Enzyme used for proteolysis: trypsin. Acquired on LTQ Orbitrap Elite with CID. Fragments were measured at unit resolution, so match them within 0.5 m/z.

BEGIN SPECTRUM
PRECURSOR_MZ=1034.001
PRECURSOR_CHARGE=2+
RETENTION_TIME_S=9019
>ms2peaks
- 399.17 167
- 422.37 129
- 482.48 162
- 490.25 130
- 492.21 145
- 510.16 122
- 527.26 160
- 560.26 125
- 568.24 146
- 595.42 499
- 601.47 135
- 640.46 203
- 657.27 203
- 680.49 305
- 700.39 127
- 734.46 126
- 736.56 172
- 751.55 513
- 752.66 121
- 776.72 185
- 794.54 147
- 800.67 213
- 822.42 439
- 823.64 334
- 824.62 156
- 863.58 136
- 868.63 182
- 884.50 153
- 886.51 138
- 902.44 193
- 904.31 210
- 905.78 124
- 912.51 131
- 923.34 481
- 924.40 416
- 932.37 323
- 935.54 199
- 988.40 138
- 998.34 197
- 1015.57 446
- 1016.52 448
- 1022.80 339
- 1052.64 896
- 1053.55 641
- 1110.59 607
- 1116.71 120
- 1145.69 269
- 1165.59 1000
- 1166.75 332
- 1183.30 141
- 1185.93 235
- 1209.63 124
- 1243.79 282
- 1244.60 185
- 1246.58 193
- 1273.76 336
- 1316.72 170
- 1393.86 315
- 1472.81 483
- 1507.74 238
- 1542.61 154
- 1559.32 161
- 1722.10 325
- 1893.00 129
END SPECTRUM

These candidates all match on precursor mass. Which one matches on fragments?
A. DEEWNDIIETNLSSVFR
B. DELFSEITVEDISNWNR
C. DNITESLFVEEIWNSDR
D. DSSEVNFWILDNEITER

A fits best. How many b and y ions match? 14 for A, 3 for B, 1 for C and 2 for D.

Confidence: probable, 90%
Assigned peaks: 1165.59 y10, 1052.64 y9, 1053.55 y9 13C, 595.42 y5, 1472.81 b12, 923.34 y8, 1015.57 b8, 822.42 y7, 1166.75 y10 13C, 1393.86 y12, 1507.74 y13, 657.27 b5-NH3, 902.44 b7, 527.26 y9 2+, 1542.61 b13-NH3, 884.50 b7-H2O, 1893.00 b16, 560.26 b4